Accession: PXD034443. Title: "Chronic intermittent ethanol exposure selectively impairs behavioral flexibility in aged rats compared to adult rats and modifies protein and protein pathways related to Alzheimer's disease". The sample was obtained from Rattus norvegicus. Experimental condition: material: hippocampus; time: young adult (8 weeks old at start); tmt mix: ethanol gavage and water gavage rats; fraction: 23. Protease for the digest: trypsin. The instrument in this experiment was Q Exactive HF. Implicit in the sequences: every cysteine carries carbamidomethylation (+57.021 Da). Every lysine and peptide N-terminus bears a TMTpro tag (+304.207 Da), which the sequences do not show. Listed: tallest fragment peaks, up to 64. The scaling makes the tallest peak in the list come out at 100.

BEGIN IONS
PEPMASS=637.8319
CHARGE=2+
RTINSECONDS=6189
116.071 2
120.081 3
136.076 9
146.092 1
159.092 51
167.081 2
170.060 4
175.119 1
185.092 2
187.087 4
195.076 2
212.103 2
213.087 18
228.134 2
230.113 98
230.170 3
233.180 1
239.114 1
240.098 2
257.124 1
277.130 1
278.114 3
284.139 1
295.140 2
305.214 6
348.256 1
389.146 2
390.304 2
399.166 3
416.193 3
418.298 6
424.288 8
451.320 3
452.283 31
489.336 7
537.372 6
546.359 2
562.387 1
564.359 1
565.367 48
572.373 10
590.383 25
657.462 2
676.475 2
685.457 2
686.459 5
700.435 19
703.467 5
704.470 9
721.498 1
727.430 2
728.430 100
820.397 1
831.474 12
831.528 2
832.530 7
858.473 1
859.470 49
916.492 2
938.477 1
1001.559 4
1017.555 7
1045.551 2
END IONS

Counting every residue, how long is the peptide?
The peptide has 7 residues.

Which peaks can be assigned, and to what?
imm F 120.08
imm Y 136.08
imm W 159.09
y2-H2O 212.10
y2-NH3 213.09
y2 230.11
WP internal 284.14
intact tag 305.21
y3-NH3 399.17
y3 416.19
a1 424.29
b1 452.28
a2 537.37
b2 565.37
a3 700.44
b3 728.43
a4 831.47
b4 859.47
a5 1017.56
b5 1045.55

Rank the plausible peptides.
FLYMWPN (highly likely, 90%)

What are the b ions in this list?
b1, b2, b3, b4 and b5.

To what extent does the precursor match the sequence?
The calculated value is m/z 637.8318, and the resulting error is +0.2 ppm.

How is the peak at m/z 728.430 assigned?
The peak at m/z 728.430 comes from b3, that is, the first 3 residues (FLY), charge 1+.

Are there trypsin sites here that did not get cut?
None present.